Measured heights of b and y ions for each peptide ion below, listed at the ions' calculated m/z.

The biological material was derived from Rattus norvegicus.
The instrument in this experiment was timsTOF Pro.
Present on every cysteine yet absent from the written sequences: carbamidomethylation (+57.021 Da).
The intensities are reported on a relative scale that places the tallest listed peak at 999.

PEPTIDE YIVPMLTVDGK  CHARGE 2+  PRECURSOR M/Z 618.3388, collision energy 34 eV
204.134	93	y2
277.155	999	b2
319.161	273	y3
376.223	168	b3
418.230	167	y4
473.276	43	b4
519.277	500	y5
632.361	704	y6
717.400	48	b6
763.402	463	y7
818.448	56	b7
860.455	857	y8
959.523	644	y9
1032.543	20	b9
1072.607	57	y10
1089.565	11	b10

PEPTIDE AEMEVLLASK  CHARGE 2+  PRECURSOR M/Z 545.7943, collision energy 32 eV
234.145	901	y2
305.182	344	y3
461.170	418	b4
531.350	147	y5
560.238	573	b5
630.419	999	y6
759.461	303	y7
890.502	614	y8

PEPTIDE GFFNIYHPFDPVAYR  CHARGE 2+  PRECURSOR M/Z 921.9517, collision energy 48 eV
338.182	238	y2
352.166	218	b3
466.208	791	b4
579.293	289	b5
605.341	999	y5
720.367	279	y6
742.356	218	b6
867.436	274	y7
879.415	314	b7
964.489	467	y8
1101.548	345	y9
1238.563	249	b10
1264.611	107	y10

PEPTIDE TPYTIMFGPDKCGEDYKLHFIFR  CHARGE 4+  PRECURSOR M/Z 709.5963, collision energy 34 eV
360.203	465	y5++
362.171	565	b3
463.219	619	b4
480.793	999	y7++
562.324	596	y8++
576.303	619	b5
582.340	751	y4
707.343	318	b6
712.870	612	y11++
719.399	457	y5
792.885	480	y12++
832.483	302	y6
856.868	387	b15++
960.578	209	y7
991.483	596	y16++
1065.017	596	y17++
1123.513	178	b10
1130.537	519	y18++
1424.732	77	y11

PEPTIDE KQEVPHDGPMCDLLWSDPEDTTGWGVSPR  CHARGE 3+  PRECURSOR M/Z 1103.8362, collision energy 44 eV
458.272	550	y4
485.272	424	b4
515.294	405	y5
651.310	569	y12++
697.795	519	b12++
701.373	266	y6
719.383	360	b6
758.394	443	y7
834.410	436	b7
845.379	468	y15++
903.919	335	b15++
947.435	443	b16++
958.463	316	y17++
960.490	278	y9
1004.948	999	b17++
1075.517	215	y10
1204.559	57	y11
1226.033	392	b21++
1238.549	424	y22++
1276.557	228	b22++
1416.639	57	y13
1503.671	57	y14

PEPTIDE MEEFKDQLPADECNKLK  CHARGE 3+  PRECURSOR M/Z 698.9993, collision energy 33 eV
261.090	759	b2
390.133	779	b3
537.201	999	b4
537.766	599	y9++
779.898	769	y13++
906.435	539	y7
908.382	310	b7
917.954	290	y15++
1021.466	350	b8
1074.525	519	y9
1187.609	120	y10

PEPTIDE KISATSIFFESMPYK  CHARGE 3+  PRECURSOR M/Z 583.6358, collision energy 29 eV
313.154	820	y5++
407.229	690	y3
451.210	942	y7++
501.303	463	b5
524.744	357	y8++
538.269	357	y4
588.335	999	b6
606.319	512	b11++
625.301	455	y5
701.419	544	b7
754.344	414	y6
754.361	877	y13++
848.488	179	b8
901.412	349	y7
995.556	577	b9
1048.481	406	y8
1211.631	284	b11

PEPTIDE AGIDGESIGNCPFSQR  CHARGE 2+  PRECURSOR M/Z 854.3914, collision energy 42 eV
357.177	561	b4
390.210	389	y3
414.198	290	b5
537.278	271	y4
543.241	358	b6
630.273	302	b7
634.331	999	y5
743.357	339	b8
794.361	117	y6
800.378	204	b9
908.404	364	y7
914.421	216	b10
965.426	684	y8
1074.452	314	b11
1078.510	74	y9
1165.542	345	y10
1294.584	111	y11
1351.606	136	y12
1466.633	351	y13

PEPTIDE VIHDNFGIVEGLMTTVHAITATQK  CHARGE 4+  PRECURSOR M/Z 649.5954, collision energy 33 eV
275.171	63	y2
350.219	62	b3
363.682	26	b6++
376.219	33	y3
392.193	58	b7++
435.246	125	y8++
447.256	97	y4
448.735	17	b8++
465.246	114	b4
484.780	72	y9++
498.269	66	b9++
535.304	65	y10++
548.304	190	y5
562.790	51	b10++
579.289	151	b5
585.828	548	y11++
591.301	59	b11++
647.843	26	b12++
651.348	65	y12++
661.388	94	y6
707.890	178	y13++
726.357	65	b6
732.425	67	y7
736.401	472	y14++
763.887	34	b14++
783.378	999	b7
800.922	365	y15++
814.411	58	b15++
850.456	271	y16++
869.484	339	y8
896.462	794	b8
906.998	24	y17++
935.509	65	y18++
967.993	36	b18++
968.552	82	y9
995.531	136	b9
1024.535	17	b19++
1069.600	65	y10
1075.059	10	b20++
1110.578	24	b21++
1124.573	55	b10
1170.648	15	y11
1181.595	34	b11
1248.649	21	y23++
1294.679	20	b12
1301.688	33	y12
1414.772	11	y13